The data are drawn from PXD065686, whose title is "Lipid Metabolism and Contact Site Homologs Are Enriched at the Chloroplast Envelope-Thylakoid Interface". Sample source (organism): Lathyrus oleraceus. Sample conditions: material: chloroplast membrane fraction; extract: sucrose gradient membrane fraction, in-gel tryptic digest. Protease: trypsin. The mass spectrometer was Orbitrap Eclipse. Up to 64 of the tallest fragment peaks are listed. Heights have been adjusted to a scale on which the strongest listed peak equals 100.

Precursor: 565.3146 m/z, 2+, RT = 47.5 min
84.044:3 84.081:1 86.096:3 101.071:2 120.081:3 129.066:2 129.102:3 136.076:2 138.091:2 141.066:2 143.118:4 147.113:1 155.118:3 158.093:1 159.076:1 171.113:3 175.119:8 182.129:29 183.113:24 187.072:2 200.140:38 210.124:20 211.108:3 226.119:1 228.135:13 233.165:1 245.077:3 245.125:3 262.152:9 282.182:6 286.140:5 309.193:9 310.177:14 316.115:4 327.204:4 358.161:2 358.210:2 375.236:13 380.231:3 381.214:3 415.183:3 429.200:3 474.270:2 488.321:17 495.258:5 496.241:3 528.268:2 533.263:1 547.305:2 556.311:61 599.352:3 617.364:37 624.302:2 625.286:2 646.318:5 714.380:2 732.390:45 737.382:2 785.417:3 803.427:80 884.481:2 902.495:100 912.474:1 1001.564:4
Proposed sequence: QVVADEIISR
Chance of being right: 99%
Modifications: none
Source protein: prolycopene isomerase (KIW84_062501, A0A9D4W8L5)
Protein's organism: Pisum sativum
Explained peaks:
- Imm-E-18, 84.044
- Imm-L/I, 86.096
- a1, 101.071
- int(VA-28), 143.118
- y1-17, 158.093
- int(AD-28), 159.076
- int(VA), 171.113
- y1, 175.119
- int(AD), 187.072
- a2, 200.140
- b2-18, 210.124
- b2-17, 211.108
- b2, 228.135
- int(DE), 245.077
- y2-17, 245.125
- y2, 262.152
- int(VAD), 286.140
- b3-18, 309.193
- b3-17, 310.177
- int(ADE), 316.115
- b3, 327.204
- int(DEI), 358.161
- y3-17, 358.210
- y3, 375.236
- b4-18, 380.231
- b4-17, 381.214
- int(VADE), 415.183
- int(ADEI), 429.200
- y4, 488.321
- b5-18, 495.258
- b5-17, 496.241
- precursor-18^2+, 556.311
- y5-18, 599.352
- y5, 617.364
- b6-18, 624.302
- b6-17, 625.286
- y6-18, 714.380
- y6, 732.390
- b7-18, 737.382
- y7-18, 785.417
- y7, 803.427
- y8-18, 884.481
- y8, 902.495
- y9, 1001.564